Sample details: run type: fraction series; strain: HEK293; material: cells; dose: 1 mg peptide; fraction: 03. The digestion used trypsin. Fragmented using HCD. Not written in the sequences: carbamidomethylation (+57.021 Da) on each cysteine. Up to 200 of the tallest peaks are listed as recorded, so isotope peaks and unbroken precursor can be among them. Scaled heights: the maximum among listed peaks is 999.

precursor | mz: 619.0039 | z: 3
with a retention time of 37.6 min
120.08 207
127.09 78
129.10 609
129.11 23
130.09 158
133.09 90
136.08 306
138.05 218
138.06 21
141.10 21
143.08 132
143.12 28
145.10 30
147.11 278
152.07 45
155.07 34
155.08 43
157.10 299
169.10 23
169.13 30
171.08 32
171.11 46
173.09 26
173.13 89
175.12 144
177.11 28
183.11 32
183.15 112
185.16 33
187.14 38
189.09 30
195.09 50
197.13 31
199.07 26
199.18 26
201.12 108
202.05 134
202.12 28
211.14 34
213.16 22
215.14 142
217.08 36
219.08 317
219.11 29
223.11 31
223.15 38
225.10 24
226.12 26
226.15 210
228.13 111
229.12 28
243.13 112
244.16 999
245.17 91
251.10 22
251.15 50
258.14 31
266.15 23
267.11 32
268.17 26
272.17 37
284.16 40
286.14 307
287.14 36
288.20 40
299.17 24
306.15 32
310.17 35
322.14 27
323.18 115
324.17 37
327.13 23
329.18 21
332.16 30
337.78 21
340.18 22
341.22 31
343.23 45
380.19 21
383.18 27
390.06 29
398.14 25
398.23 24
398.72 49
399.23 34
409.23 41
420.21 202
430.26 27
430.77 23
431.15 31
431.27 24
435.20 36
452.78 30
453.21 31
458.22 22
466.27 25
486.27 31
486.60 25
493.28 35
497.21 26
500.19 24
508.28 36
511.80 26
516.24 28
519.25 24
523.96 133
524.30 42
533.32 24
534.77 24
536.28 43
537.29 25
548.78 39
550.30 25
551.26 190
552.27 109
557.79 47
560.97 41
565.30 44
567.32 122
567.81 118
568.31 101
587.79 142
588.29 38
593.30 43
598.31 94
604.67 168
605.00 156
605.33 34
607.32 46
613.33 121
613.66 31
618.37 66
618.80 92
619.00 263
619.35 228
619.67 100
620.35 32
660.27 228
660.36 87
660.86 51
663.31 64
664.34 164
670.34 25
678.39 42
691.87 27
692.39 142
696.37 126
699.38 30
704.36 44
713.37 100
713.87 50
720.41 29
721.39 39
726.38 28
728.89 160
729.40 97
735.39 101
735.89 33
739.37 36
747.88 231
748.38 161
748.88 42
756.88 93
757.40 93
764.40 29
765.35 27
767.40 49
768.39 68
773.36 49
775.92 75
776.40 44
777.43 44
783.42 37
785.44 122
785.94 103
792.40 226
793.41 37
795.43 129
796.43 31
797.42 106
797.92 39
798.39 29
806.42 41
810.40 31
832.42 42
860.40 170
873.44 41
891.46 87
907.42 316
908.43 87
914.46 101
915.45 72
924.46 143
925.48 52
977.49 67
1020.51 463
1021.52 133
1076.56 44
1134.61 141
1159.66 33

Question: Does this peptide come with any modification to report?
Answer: Yes, this peptide has carbamylation on the N-terminus.

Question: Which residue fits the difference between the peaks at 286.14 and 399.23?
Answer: Measured gap 113.09 versus residue mass 113.08: a match to leucine or isoleucine (L/I).

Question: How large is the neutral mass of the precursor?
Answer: Mass (neutral) 1853.990 Da, computed as (m/z − 1.00728) × 3.

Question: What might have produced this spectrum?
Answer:
#1 (+43.01)-IELHGKPIEVEHSVPK (high)

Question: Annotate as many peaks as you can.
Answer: 129.10 -> a1 | 130.09 -> y1-17 | 147.11 -> y1 | 157.10 -> b1 | 226.15 -> y2-18 | 244.16 -> y2 | 245.17 -> y2 13C | 258.14 -> a2 | 284.16 -> y5^2 | 286.14 -> b2 | 287.14 -> b2 13C | 323.18 -> internal-HGK | 324.17 -> internal-HSV | 340.18 -> internal-PIE | 343.23 -> y3 | 380.19 -> internal-ELH | 399.23 -> b3 | 430.26 -> y4 | 453.21 -> internal-VEHS | 466.27 -> b8^2 | 523.96 -> y14^3 | 524.30 -> y14^3 13C | 536.28 -> b4 | 537.29 -> b4 13C | 550.30 -> y5-17 | 565.30 -> a5 | 567.32 -> y5 | 567.81 -> y10^2 | 568.31 -> y10^2 13C | 593.30 -> b5 | 613.33 -> p-17^3 | 613.66 -> p-17^3 13C | 619.00 -> p^3 | 660.36 -> y12^2 | 660.86 -> y12^2 13C | 696.37 -> y6 | 704.36 -> b6-17 | 713.37 -> b12^2 | 713.87 -> b12^2 13C | 721.39 -> b6 | 728.89 -> y13^2 | 729.40 -> y13^2 13C | 747.88 -> b13-18^2 | 748.38 -> b13-18^2 13C | 748.88 -> b13-18^2 13C2 | 756.88 -> b13^2 | 777.43 -> y7-18 | 785.44 -> y14^2 | 785.94 -> y14^2 13C | 795.43 -> y7 | 796.43 -> y7 13C | 797.42 -> b14-18^2 | 797.92 -> b14-18^2 13C | 806.42 -> b14^2 | 1134.61 -> y10
Likely also present: AM(+15.99)LDQLMGTSR, 2+, precursor 619.79. Ions: 175.12 -> y1 | 219.08 -> b2 | 332.16 -> b3 | 420.21 -> y4 | 551.26 -> y5 | 664.34 -> y6 | 792.40 -> y7 | 907.42 -> y8 | 1020.51 -> y9